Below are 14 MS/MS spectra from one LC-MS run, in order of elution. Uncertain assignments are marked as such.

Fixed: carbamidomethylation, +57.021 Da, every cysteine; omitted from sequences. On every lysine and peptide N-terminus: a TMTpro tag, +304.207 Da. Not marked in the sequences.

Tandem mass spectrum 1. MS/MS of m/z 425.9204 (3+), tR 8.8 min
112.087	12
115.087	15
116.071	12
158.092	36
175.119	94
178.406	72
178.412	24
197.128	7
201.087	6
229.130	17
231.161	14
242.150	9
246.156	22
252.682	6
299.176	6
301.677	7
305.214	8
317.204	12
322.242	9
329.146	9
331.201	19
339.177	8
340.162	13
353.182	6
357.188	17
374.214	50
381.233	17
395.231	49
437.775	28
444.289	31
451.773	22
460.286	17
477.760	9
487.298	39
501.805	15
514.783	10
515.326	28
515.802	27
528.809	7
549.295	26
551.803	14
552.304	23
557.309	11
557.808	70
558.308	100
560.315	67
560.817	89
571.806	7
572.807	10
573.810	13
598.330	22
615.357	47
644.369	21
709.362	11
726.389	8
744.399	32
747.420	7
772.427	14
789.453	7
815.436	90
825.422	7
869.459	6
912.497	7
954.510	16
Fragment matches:
- y1 +R, 175.119
- y2 +A, 246.156
- y3 +Q, 374.214
- y4 +I, 487.298
- y5 +Q, 615.357
- y6 +E, 744.399
- y7 +A, 815.436
- b1(2+) +R, 231.161
- b3(2+) +AE, 331.201
- b4 +Q, 789.453
- b4(2+), 395.231
- b5(2+) +I, 451.773
- b6(2+) +Q, 515.802
- y1-NH3, 158.092
- y2-NH3, 229.130
- y3-NH3, 357.188
- y5-NH3, 598.330
- y6-H2O, 726.389
- b2-NH3, 515.326
- b3-NH3, 644.369
- b4-NH3, 772.427
- internal AE, 201.087
- internal QI, 242.150
- internal AEQ, 329.146
- Imm-R-NH3, 112.087
- cleaved tag, 305.214
Interpretation: RAEQIQAR (very strong)

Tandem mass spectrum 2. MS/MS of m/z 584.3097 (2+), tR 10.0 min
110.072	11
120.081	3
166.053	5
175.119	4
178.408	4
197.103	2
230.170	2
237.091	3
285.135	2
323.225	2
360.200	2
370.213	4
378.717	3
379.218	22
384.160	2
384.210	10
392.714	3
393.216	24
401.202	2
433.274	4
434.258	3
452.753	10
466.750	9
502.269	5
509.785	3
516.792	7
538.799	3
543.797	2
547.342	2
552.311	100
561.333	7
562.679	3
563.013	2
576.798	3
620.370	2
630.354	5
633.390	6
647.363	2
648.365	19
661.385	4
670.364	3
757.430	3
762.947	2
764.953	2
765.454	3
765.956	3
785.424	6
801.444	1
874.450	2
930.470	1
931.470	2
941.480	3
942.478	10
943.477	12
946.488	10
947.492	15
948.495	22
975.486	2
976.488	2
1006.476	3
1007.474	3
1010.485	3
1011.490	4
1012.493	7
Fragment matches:
- y1 +R, 175.119
- y3 +GQ, 360.200
- b1 +E, 434.258
- b2 +L, 547.342
- b3 +N, 661.385
- y6-CH4SO, 670.364
- b5-CH4SO, 801.444
- b6-H2O, 975.486
- a3, 633.390
- prec-CH4SO(2+), 552.311
Interpretation: ELNM[+15.9949]GQR (strong)

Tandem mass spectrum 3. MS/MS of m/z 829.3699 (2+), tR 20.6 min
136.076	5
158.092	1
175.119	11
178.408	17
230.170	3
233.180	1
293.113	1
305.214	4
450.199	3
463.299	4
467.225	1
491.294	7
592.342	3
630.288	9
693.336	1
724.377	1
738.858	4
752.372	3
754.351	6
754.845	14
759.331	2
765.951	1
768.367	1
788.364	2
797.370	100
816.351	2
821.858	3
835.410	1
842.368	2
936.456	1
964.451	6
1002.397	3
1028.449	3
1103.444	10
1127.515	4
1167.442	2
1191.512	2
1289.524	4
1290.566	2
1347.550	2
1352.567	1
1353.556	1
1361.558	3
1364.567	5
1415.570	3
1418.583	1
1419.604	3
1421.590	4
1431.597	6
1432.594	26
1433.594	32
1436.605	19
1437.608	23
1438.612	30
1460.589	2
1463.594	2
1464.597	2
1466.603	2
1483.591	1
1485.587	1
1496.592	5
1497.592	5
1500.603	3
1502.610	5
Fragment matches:
- y1 +R, 175.119
- y3 +YE, 467.225
- y4 +Y, 630.288
- y5 +E, 759.331
- y8 +TCM[+15.9949], 1167.442
- b1 +W, 491.294
- b2 +T, 592.342
- b3 +C, 752.372
- b5 +M[+15.9949]E, 1028.449
- b6 +Y, 1191.512
- y1-NH3, 158.092
- y3-NH3, 450.199
- y6-CH4SO, 842.368
- y7-CH4SO, 1002.397
- y8-CH4SO, 1103.444
- b4-CH4SO, 835.410
- b5-CH4SO, 964.451
- b6-CH4SO, 1127.515
- a1, 463.299
- a3, 724.377
- prec-CH4SO(2+), 797.370
- Imm-Y, 136.076
- cleaved tag, 305.214
Interpretation: WTCM[+15.9949]EYYER (strong)

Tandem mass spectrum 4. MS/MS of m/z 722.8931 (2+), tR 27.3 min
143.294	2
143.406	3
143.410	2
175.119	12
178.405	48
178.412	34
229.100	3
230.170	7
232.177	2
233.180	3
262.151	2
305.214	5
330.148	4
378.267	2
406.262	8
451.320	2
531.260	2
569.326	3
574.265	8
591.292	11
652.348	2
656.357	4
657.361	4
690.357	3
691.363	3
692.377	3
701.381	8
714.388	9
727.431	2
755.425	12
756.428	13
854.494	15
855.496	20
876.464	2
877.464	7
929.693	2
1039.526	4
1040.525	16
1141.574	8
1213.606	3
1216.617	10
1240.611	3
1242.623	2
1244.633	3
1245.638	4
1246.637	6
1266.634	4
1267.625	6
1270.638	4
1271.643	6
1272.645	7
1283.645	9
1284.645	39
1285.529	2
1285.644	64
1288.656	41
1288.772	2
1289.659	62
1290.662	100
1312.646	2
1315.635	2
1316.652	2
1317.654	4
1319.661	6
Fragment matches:
- y1 +R, 175.119
- y2 +S, 262.151
- y5 +PMT, 591.292
- y6 +V, 690.357
- y8 +SV, 876.464
- y9 +Y, 1039.526
- b1 +T, 406.262
- b2 +Y, 569.326
- b3 +S, 656.357
- b4 +V, 755.425
- b5 +V, 854.494
- y5-NH3, 574.265
- a1, 378.267
- a4, 727.431
- cleaved tag, 305.214
Interpretation: TYSVVPMTSR (strong)

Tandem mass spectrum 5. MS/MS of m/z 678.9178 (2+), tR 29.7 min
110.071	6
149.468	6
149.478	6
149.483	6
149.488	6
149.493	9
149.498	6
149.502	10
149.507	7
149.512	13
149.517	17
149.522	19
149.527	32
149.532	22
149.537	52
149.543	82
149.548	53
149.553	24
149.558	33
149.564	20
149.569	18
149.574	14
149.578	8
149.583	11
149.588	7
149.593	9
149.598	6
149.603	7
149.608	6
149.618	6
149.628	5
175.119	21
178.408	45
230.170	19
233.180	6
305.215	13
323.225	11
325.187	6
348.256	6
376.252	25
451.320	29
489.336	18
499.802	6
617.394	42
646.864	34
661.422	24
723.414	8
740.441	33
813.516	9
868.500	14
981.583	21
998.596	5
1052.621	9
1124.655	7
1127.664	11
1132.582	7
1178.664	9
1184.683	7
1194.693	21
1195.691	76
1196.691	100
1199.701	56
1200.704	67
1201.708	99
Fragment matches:
- y1 +R, 175.119
- y7, 740.441
- y8 +Q, 868.500
- y9 +L, 981.583
- b1 +A, 376.252
- b2 +L, 489.336
- b3 +Q, 617.394
- b5 +PV, 813.516
- b7 +QG, 998.596
- y7-NH3, 723.414
- a1, 348.256
- cleaved tag, 305.215
Interpretation: ALQPVQGLAR (strong)

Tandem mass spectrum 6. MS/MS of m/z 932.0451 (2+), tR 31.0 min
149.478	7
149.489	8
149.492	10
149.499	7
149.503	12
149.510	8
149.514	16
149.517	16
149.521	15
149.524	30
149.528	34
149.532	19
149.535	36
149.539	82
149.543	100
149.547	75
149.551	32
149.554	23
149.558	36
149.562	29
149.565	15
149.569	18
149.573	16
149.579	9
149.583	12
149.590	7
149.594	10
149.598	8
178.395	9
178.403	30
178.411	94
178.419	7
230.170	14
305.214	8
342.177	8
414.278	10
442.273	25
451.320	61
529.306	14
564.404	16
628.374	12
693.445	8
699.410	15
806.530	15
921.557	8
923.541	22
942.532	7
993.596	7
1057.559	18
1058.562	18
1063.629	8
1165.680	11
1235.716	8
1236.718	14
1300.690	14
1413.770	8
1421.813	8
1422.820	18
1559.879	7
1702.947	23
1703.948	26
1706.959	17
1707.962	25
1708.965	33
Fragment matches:
- y1 +K, 451.320
- y2 +L, 564.404
- y3 +E, 693.445
- y4 +L, 806.530
- y5 +D, 921.557
- y7 +AA, 1063.629
- y9 +AT, 1235.716
- y11 +SV, 1421.813
- b1 +H, 442.273
- b2 +S, 529.306
- b3 +V, 628.374
- b4 +A, 699.410
- b7 +TAA, 942.532
- b8 +D, 1057.559
- a1, 414.278
- cleaved tag, 305.214
- b8 iso1, 1058.562
Interpretation: HSVATAADLELK (very strong)

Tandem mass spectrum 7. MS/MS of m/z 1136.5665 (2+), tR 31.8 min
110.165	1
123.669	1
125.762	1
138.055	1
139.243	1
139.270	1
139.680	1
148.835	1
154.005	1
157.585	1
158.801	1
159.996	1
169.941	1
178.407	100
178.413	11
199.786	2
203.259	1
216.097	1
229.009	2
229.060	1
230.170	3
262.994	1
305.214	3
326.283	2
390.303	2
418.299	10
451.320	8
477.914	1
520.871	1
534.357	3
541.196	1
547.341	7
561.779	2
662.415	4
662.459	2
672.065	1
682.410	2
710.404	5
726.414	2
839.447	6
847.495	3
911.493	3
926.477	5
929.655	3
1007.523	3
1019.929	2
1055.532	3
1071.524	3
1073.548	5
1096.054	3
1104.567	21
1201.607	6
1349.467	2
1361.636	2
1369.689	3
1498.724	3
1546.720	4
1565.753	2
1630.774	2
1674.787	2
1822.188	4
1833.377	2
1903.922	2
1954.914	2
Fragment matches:
- y1 +K, 451.320
- y3 +QM[+15.9949], 726.414
- y5 +GQ, 911.493
- y6 +C, 1071.524
- b1 +L, 418.299
- b2 +E, 547.341
- b3 +Y, 710.404
- b4 +E, 839.447
- b5 +S, 926.477
- b6 +F, 1073.548
- b7 +Q, 1201.607
- b8 +C, 1361.636
- b10 +GQ, 1546.720
- b11 +Q, 1674.787
- y2-CH4SO, 534.357
- y3-CH4SO, 662.415
- y5-CH4SO, 847.495
- y6-CH4SO, 1007.523
- y9-CH4SO, 1369.689
- y10-CH4SO, 1498.724
- b6-H2O, 1055.532
- a1, 390.303
- a3, 682.410
- prec-CH4SO(2+), 1104.567
- cleaved tag, 305.214
Interpretation: LEYESFQCGQQM[+15.9949]K (very strong)

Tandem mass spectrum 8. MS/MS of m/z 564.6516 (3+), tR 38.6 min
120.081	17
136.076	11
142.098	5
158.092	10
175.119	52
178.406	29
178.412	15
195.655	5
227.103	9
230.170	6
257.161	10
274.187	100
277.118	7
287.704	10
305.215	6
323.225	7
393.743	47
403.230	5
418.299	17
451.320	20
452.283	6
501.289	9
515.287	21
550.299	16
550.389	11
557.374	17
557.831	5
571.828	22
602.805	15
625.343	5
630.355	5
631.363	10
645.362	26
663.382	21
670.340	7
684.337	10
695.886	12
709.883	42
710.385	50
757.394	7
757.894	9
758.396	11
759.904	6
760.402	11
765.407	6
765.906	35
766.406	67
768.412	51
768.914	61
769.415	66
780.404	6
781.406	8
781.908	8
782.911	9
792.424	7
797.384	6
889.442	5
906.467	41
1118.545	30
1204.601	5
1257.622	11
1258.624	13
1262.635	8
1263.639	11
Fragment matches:
- y1 +R, 175.119
- y2 +V, 274.187
- y3 +E, 403.230
- y4 +F, 550.299
- y5 +L, 663.382
- y6 +E, 792.424
- y7 +N, 906.467
- y9 +PD, 1118.545
- b1 +I, 418.299
- b2(2+) +R, 287.704
- b4(2+) +PD, 393.743
- b6(2+) +NE, 515.287
- b7(2+) +L, 571.828
- b8(2+) +F, 645.362
- b9(2+) +E, 709.883
- y1-NH3, 158.092
- y2-NH3, 257.161
- y7-NH3, 889.442
- y10-NH3, 1257.622
- b2-NH3, 557.374
- internal FE, 277.118
- Imm-F, 120.081
- cleaved tag, 305.215
- b9(2+) iso1, 710.385
- y10-NH3 iso1, 1258.624
Interpretation: IRPDNELFEVR (very strong)

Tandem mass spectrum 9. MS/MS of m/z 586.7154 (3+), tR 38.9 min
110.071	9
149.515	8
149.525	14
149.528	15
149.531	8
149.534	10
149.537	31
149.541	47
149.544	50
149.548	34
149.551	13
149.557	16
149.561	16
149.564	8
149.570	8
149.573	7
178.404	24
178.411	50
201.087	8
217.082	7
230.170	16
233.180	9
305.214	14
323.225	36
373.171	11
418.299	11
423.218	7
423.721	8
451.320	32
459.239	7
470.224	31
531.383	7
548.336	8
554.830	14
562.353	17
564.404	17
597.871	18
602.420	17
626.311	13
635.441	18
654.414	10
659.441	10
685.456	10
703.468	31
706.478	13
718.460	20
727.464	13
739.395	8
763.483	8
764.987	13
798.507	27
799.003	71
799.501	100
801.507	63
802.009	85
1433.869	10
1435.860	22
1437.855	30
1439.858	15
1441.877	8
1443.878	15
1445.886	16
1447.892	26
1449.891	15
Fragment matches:
- y1 +K, 451.320
- y2 +I, 564.404
- y3 +A, 635.441
- b3 +SGL, 562.353
- b6(2+) +EKA, 597.871
- b7(2+) +I, 654.414
- cleaved tag, 305.214
Interpretation: SGLEKAIK (moderate)

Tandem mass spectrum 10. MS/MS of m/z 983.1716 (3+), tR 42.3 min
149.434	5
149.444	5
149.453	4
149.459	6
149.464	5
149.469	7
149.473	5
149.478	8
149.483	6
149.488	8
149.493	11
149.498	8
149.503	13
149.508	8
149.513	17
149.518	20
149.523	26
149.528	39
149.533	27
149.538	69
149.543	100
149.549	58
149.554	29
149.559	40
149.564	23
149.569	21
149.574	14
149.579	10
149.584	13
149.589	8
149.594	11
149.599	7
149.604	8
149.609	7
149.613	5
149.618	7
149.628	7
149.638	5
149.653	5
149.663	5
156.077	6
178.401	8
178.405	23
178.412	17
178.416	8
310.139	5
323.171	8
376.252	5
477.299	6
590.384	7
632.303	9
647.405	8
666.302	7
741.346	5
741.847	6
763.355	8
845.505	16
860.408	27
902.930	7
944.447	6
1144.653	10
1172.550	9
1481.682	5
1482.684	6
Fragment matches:
- y1 +H, 156.077
- y6, 666.302
- y7 +P, 763.355
- y8 +P, 860.408
- y11 +PSQ, 1172.550
- y14 +PPD, 1481.682
- y14(2+), 741.346
- b1 +A, 376.252
- b2 +T, 477.299
- b3 +L, 590.384
- b4 +G, 647.405
- b6 +PT, 845.505
- b9 +PTT, 1144.653
- y18-NH3(2+), 944.447
- y14(2+) iso1, 741.847
- y14 iso1, 1482.684
Interpretation: ATLGPTPTTPPQPPDPSQPPPGPMQH (strong)

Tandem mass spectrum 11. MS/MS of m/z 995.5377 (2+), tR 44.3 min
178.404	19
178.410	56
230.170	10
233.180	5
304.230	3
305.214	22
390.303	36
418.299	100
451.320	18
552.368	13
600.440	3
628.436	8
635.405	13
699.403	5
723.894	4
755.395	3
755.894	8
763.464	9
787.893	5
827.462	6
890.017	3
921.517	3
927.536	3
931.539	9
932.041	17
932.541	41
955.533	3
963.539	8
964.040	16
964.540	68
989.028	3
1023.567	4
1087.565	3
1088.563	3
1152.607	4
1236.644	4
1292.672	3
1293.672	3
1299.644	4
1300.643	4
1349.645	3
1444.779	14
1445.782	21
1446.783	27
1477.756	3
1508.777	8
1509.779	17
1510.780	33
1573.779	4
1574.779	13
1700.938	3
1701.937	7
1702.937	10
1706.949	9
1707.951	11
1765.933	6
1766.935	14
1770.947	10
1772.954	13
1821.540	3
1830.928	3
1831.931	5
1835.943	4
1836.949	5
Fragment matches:
- y1 +K, 451.320
- y2 +T, 552.368
- y3 +M[+15.9949], 699.403
- y4 +Q, 827.462
- b1 +L, 418.299
- b3 +PL, 628.436
- y3-CH4SO, 635.405
- y4-CH4SO, 763.464
- y10-CH4SO, 1508.777
- a1, 390.303
- a3, 600.440
- prec-CH4SO(2+), 963.539
- cleaved tag, 305.214
- prec-CH4SO(2+) iso1, 964.040
Interpretation: LPLM[+15.9949]ECVQM[+15.9949]TK (very strong)

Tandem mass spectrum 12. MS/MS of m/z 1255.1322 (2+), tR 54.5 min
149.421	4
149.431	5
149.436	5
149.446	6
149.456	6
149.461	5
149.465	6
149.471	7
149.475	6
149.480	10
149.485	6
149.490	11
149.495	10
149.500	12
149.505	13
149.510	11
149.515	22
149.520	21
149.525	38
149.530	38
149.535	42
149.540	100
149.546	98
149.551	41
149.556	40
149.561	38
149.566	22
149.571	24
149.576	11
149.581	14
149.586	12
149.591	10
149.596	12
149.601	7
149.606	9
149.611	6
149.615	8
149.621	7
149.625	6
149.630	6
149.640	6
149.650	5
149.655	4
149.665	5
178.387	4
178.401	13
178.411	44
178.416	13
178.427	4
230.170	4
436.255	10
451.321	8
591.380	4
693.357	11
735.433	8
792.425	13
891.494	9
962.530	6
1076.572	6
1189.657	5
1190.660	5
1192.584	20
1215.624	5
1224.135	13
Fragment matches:
- y1 +K, 451.321
- b1 +M, 436.255
- b3 +QE, 693.357
- b4 +V, 792.425
- b5 +V, 891.494
- b6 +A, 962.530
- b7 +N, 1076.572
- b8 +L, 1189.657
- y3-CH4SO, 591.380
- y5-CH4SO, 735.433
- b8 iso1, 1190.660
Interpretation: MQEVVANLQYDDGSGM[+15.9949]K (strong)

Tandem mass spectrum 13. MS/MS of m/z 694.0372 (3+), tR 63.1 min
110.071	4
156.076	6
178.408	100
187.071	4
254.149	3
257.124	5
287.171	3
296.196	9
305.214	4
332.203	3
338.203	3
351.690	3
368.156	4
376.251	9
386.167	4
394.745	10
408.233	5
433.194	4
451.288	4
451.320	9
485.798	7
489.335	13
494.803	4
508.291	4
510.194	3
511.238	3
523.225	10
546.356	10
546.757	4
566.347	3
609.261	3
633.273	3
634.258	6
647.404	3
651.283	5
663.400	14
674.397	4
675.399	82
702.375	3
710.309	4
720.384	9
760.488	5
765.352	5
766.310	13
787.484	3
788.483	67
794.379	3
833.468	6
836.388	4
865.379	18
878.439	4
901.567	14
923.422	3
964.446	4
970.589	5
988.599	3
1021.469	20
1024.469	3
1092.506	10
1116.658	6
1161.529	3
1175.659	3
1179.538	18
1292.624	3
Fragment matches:
- y1 +H, 156.076
- y2 +T, 257.124
- y3 +E, 386.167
- y4 +H, 523.225
- y5 +Q, 651.283
- y6 +D, 766.310
- y7 +V, 865.379
- y7(2+), 433.194
- y8 +V, 964.446
- y9 +G, 1021.469
- y9(2+), 511.238
- y10 +A, 1092.506
- y10(2+), 546.757
- y11 +S, 1179.538
- y12 +L, 1292.624
- b1 +A, 376.251
- b2 +I, 489.335
- b3 +G, 546.356
- b4 +E, 675.399
- b5 +L, 788.483
- b6 +L, 901.567
- b7 +S, 988.599
- b9 +AG, 1116.658
- y3-H2O, 368.156
- y5-H2O, 633.273
- y5-NH3, 634.258
- y11-H2O, 1161.529
- b7-H2O, 970.589
- a4, 647.404
- a5, 760.488
- internal GE, 187.071
- internal DQHE, 510.194
- Imm-H, 110.071
- cleaved tag, 305.214
Interpretation: AIGELLSAGVVDQHETH (very strong)

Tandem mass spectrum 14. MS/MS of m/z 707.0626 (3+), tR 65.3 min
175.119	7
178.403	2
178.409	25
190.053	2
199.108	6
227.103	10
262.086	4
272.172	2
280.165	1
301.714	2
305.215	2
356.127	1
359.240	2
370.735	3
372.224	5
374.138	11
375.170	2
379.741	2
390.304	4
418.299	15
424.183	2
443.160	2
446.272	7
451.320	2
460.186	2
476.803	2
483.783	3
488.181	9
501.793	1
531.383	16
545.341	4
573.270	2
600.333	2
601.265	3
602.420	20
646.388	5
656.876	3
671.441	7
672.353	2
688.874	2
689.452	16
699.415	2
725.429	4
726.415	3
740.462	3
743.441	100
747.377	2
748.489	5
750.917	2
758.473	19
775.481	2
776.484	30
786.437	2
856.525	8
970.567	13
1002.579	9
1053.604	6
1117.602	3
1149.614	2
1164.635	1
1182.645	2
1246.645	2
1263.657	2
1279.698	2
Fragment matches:
- y1 +R, 175.119
- y3 +AL, 359.240
- y4 +S, 446.272
- y5 +V, 545.341
- y6 +T, 646.388
- y7 +P, 743.441
- y7(2+), 372.224
- y8 +L, 856.525
- y9 +N, 970.567
- y10 +M[+15.9949], 1117.602
- y11 +E, 1246.645
- y12(2+) +P, 672.353
- b1 +I, 418.299
- b2 +I, 531.383
- b3 +A, 602.420
- b4 +S, 689.452
- b5 +S, 776.484
- b7 +PE, 1002.579
- b8 +M[+15.9949], 1149.614
- b9 +N, 1263.657
- y7-H2O, 725.429
- y7-NH3, 726.415
- y10-CH4SO, 1053.604
- y11-CH4SO, 1182.645
- y12-CH4SO, 1279.698
- b4-H2O, 671.441
- b5-H2O, 758.473
- a1, 390.304
- a5, 748.489
- internal PT, 199.108
- internal PE, 227.103
- internal M[+15.9949]N, 262.086
- internal PEM[+15.9949]-H2O, 356.127
- internal PEM[+15.9949], 374.138
- internal M[+15.9949]NL, 375.170
- internal PEM[+15.9949]N, 488.181
- internal PEM[+15.9949]NL, 601.265
- cleaved tag, 305.215
Interpretation: IIASSPEM[+15.9949]NLPTVSALR (very strong)

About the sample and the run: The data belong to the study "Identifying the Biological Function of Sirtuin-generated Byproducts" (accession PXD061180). Sample origin: Homo sapiens. Sample conditions: strain: HCT116; material: cell lysate; extract: soluble fraction after 48-58 °C heat gradient; multiplexed treatments: water control, O-acetyl-ADP-ribose, ADP-ribose, nicotinamide, NAD, AMP (1 mM each). Protease: trypsin. MS instrument: Orbitrap Fusion Lumos | fragmentation: HCD.